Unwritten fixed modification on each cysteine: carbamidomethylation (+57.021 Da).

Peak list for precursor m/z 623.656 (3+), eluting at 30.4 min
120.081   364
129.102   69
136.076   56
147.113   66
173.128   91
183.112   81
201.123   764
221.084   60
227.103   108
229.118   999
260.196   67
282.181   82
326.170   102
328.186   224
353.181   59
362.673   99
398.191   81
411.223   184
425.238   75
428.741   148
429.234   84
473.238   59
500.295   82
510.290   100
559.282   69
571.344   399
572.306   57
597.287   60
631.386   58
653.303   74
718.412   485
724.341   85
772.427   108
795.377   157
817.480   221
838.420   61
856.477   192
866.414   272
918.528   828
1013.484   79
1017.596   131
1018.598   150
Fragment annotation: y1 +K = 147.113, y2 +L = 260.196, y8 = 856.477, y8(2+) = 428.741, b5 = 653.303, b6 +A = 724.341, b6(2+) = 362.673, b7 +A = 795.377, b7(2+) = 398.191, b8 +A = 866.414, b9 +F = 1013.484, y1-H2O = 129.102, y4-NH3 = 429.234, a8 = 838.420, internal-PELA = 411.223, internal-PELAGE = 597.287, immonium F = 120.081, immonium Y = 136.076
Candidate: RFDAYAAAFPELAGELK
Confidence: 90%
Molecular formula: C87H129N21O25
Calculated mass: 1867.9468 Da
Bonds covered: 7 of 16
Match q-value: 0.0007
Precursor neutral mass: 1867.946 Da
Residues whose order the peaks leave open: R1-Y5, P10-E15
Probably co-isolated: DLVTVFPEVVK (2+), giving b2 = 229.118, b3 = 328.186, y5 = 571.344, y6 = 718.412, b7 = 772.427, y7 = 817.480, y8 = 918.528, y9 = 1017.596

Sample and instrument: Experimental condition: material: biological traces on historical clothing; extract: SDS-PAGE single band, trypsin digest. The proteins had been digested by trypsin. Measurements were performed with Orbitrap Astral as the instrument.